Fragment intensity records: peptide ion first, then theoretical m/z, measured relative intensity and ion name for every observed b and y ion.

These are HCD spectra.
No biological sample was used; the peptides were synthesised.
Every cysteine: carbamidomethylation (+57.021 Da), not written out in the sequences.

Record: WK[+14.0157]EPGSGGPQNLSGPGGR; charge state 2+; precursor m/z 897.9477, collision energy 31
329.197 12 b2+
386.215 5 y4+
443.236 7 y5+
458.240 48 b3+
530.268 8 y6+
643.352 4 y7+
669.331 22 y15++
699.346 1 b6+
733.853 2 y16++
757.395 2 y8+
804.908 15 y17++
982.506 6 y10+
1038.500 1 b10+
1039.528 7 y11+
1096.549 9 y12+
1183.581 4 y13+
1240.603 7 y14+
1337.656 100 y15+
1466.698 32 y16+

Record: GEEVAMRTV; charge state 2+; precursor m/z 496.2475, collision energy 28
118.086 2 y1+
187.071 59 b2+
219.134 4 y2+
289.160 5 y5++
316.114 39 b3+
375.235 15 y3+
415.182 5 b4+
486.219 2 b5+
506.276 33 y4+
577.313 100 y5+
676.381 43 y6+
773.361 4 b7+
805.424 33 y7+
874.409 1 b8+

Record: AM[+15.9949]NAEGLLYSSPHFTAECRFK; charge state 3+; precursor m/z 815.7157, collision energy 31
147.113 13 y1+
219.080 100 b2+
333.123 78 b3+
404.160 37 b4+
450.282 7 y3+
533.202 11 b5+
598.287 34 y9++
610.313 45 y4+
646.814 67 y10++
690.330 17 y11++
733.846 37 y12++
739.356 24 y5+
810.393 33 y6+
815.378 67 y13++
871.920 65 y14++
911.440 68 y7+
928.462 15 y15++
956.972 62 y16++
1021.494 37 y17++
1057.012 23 y18++
1058.509 75 y8+
1114.034 25 y19++
1195.568 25 y9+
1292.620 84 y10+
1379.652 31 y11+
1466.685 42 y12+
1629.748 26 y13+

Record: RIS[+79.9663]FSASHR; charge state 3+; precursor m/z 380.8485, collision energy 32
156.593 10 y2++
175.119 36 y1+
200.109 16 y3++
235.627 9 y4++
270.192 55 b2+
279.143 5 y5++
312.178 26 y2+
399.210 100 y3+
437.191 1 b3+
470.247 66 y4+
557.279 29 y5+
671.291 1 b5+

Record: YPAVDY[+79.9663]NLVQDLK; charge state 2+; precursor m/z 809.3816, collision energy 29
147.113 13 y1+
260.197 35 y2+
261.123 29 b2+
332.160 36 b3+
375.224 17 y3+
431.229 15 b4+
503.282 29 y4+
546.256 10 b5+
602.351 17 y5+
643.805 4 y10++
679.324 3 y11++
715.435 6 y6+
727.850 100 y12++
789.286 3 b6+
829.478 8 y7+
903.328 6 b7+
1016.412 13 b8+
1072.507 15 y8+
1115.481 11 b9+
1187.534 46 y9+
1243.539 4 b10+
1286.603 29 y10+
1357.640 32 y11+
1454.693 3 y12+
1471.651 1 b12+

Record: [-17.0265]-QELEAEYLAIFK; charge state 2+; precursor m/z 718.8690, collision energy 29
147.113 13 y1+
241.082 5 b2+
294.181 53 y2+
354.166 58 b3+
407.265 21 y3+
478.302 38 y4+
483.209 44 b4+
554.246 26 b5+
591.386 27 y5+
598.832 3 y10++
683.288 26 b6+
754.450 58 y6+
846.352 17 b7+
883.492 61 y7+
954.529 100 y8+
959.436 9 b8+
1030.473 5 b9+
1083.572 23 y9+
1196.656 2 y10+

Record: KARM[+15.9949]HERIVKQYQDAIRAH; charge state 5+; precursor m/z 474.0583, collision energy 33
156.077 100 y1+
227.114 9 y2+
248.653 6 y4++
284.172 47 y5++
325.167 3 y8+++
341.685 11 y6++
356.240 2 b3+
367.853 2 y9+++
379.882 2 b9+++
383.215 27 y3+
405.714 9 y7++
422.580 7 b10+++
463.243 5 b7++
465.266 23 b11+++
481.269 2 y12+++
487.246 18 y8++
496.299 29 y4+
519.621 5 b12+++
519.785 6 b8++
533.302 2 y13+++
567.336 22 y5+
569.319 13 b9++
576.316 2 y14+++
600.649 3 b14+++
633.367 12 b10++
682.363 33 y6+
697.396 2 b11++
810.422 6 y7+
973.485 1 y8+

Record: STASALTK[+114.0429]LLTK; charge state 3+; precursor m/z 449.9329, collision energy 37
147.113 75 y1+
189.087 53 b2+
248.160 100 y2+
260.124 8 b3+
347.156 3 b4+
361.245 52 y3+
409.261 6 y6++
418.193 5 b5+
465.803 5 y7++
474.329 69 y4+
716.466 52 y5+
817.514 96 y6+
930.598 33 y7+
1001.635 13 y8+
1088.667 8 y9+

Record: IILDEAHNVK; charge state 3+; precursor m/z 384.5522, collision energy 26
147.113 12 y1+
227.175 29 b2+
246.181 4 y2+
249.145 4 y4++
284.664 6 y5++
349.185 12 y6++
360.224 15 y3+
406.698 42 y7++
463.241 89 y8++
497.283 27 y4+
519.783 19 y9++
568.320 33 y5+
697.363 41 y6+
812.390 100 y7+
925.474 17 y8+

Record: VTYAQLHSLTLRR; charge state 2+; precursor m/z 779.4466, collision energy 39
175.119 100 y1+
201.123 27 b2+
364.187 15 b3+
435.224 23 b4+
441.767 17 y7++
498.309 10 y8++
545.352 3 y4+
562.338 7 y9++
563.282 8 b5+
597.857 14 y10++
658.436 4 y5+
676.366 5 b6+
679.389 17 y11++
692.391 2 b12++
729.912 14 y12++
745.468 14 y6+
813.425 5 b7+
882.527 15 y7+
900.457 3 b8+
995.611 7 y8+
1013.541 1 b9+
1123.669 4 y9+
1194.707 3 y10+
1357.770 3 y11+
1383.774 4 b12+

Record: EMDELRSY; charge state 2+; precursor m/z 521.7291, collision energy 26
182.081 15 y1+
261.090 9 b2+
269.113 24 y2+
376.117 2 b3+
391.688 11 y6++
425.214 66 y3+
457.208 5 y7++
505.160 2 b4+
538.298 84 y4+
667.341 34 y5+
774.345 4 b6+
782.368 100 y6+
861.377 2 b7+
913.408 5 y7+